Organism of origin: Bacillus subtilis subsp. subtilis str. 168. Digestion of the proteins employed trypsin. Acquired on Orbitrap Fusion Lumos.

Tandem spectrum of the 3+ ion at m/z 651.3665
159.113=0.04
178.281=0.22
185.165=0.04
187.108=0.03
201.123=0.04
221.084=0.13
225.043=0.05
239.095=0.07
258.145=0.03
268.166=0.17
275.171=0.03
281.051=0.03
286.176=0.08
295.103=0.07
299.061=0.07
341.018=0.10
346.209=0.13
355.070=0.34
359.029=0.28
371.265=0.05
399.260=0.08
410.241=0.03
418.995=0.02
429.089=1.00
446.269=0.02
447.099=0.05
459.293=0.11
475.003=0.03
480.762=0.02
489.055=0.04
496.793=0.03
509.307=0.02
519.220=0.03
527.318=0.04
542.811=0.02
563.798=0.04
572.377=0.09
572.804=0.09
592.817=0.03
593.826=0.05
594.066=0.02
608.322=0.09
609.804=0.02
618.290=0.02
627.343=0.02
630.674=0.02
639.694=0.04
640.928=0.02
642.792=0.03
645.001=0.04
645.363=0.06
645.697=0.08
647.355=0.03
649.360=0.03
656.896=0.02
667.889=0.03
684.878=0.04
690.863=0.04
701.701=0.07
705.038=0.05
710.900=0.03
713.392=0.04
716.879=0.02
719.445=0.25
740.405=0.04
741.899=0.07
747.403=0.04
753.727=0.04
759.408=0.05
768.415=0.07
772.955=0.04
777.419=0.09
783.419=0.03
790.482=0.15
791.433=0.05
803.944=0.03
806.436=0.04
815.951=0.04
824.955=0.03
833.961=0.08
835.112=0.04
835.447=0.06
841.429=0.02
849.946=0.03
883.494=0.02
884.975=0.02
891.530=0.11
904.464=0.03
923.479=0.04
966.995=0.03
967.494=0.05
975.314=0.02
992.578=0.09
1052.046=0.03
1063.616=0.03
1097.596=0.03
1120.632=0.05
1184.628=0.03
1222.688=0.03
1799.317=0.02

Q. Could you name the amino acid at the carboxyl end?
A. Lysine, K.

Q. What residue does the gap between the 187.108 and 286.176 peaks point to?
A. Difference 99.068, in line with valine (V) (residue mass 99.068).

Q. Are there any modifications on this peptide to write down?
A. Nope.

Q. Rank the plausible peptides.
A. VSVIGAGFTGATTAFLIAQK - very high, 99%

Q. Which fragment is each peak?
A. 719.445 (y6+), 268.166 (b3-H2O+), 790.482 (y7+), 346.209 (y3+), 459.293 (y4+), 891.530 (y8+), 992.578 (y9+), 777.419 (y16++), 572.377 (y5+), 286.176 (b3+), 399.260 (b4+), 645.697 (p-NH3+++), 833.961 (y17++), 768.415 (y16-H2O++), 645.363 (p-H2O+++), 1120.632 (y11+), 371.265 (a4+), 713.392 (y14++), 159.113 (a2+), 527.318 (b6+), 684.878 (y13++), 1063.616 (y10+), 496.793 (y9++), 187.108 (b2+), 824.955 (y17-H2O++), 275.171 (y2+), 258.145 (y2-NH3+), 883.494 (y18++), 509.307 (b6-H2O+), 446.269 (y8++)

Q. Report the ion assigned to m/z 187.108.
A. The peak at m/z 187.108 is assigned to b2+, which represents the first 2 residues (VS), charge 1+.

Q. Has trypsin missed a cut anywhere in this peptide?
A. No.

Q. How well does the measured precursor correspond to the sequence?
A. By calculation the m/z is 651.3666, which means an error of -0.1 ppm.